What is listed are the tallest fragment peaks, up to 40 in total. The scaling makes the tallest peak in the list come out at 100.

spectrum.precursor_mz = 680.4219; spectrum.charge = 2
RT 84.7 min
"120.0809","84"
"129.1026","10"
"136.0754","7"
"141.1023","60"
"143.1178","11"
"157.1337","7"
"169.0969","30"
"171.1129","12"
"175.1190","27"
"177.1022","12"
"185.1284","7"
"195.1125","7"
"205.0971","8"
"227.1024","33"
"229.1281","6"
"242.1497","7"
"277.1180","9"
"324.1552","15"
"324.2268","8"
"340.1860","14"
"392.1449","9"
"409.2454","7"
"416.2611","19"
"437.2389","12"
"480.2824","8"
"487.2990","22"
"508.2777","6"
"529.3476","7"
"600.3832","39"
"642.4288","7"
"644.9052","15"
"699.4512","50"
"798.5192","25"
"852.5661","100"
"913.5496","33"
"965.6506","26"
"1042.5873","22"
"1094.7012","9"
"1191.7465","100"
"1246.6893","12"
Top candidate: APPELPLLLGIAR - high, 99%
Formula: C64H110N16O16
Calculated monoisotopic mass: 1358.8286 Da
Matched intensity: 61%
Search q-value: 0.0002
Neutral mass: 1358.829 Da
Order not shown by the fragments: P6-L7, G10-A12
Marked peaks: 141.10 is a2 | 143.12 is LG-CO internal | 157.13 is IA-CO internal | 169.10 is b2 | 171.11 is LG internal | 175.12 is y1 | 185.13 is IA internal | 195.11 is PP internal | 227.10 is PE internal | 229.13 is y2-NH3 | 242.15 is GIA internal | 324.16 is PPE internal | 324.23 is LPL internal | 340.19 is PEL internal | 416.26 is y4 | 437.24 is PPEL internal | 480.28 is a5 | 508.28 is b5 | 529.35 is y5 | 642.43 is y6 | 644.91 is y12(2+) | 852.57 is y8 | 965.65 is y9 | 1094.70 is y10 | 1191.75 is y11

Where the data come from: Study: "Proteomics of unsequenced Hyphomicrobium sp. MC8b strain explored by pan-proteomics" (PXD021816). The material is from Hyphomicrobium sp. MC8b. Sample details: strain: MC8b; material: cells; medium: mineral minimal medium; time: exponential phase; genome: PRJEB40967. Protein cleavage by trypsin. The spectra were recorded on Q Exactive HF.